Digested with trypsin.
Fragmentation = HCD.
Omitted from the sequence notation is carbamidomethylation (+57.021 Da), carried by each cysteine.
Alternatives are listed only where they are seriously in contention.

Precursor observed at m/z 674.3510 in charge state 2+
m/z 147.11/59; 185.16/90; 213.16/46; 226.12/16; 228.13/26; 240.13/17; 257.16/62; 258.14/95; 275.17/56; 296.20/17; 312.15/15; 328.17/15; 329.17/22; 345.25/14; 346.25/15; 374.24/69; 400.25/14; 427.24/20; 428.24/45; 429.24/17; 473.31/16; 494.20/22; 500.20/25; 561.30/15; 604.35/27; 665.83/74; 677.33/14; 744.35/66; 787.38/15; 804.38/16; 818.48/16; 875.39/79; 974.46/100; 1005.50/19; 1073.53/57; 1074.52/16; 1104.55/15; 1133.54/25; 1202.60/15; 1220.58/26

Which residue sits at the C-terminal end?
Lysine, symbol K.

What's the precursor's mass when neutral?
By the relation M = (m/z − 1.00728) × 2, M is 1346.687 Da.

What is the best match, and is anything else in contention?
KDDGNTIMVVQK 99%

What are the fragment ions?
147.11 -> y1; 226.12 -> b2-H2O; 228.13 -> int VQ; 257.16 -> y2-H2O; 258.14 -> y2-NH3; 275.17 -> y2; 374.24 -> y3; 473.31 -> y4; 604.35 -> y5; 665.83 -> prec-NH3(2+); 744.35 -> b7; 818.48 -> y7; 875.39 -> b8; 974.46 -> b9; 1073.53 -> b10; 1104.55 -> y10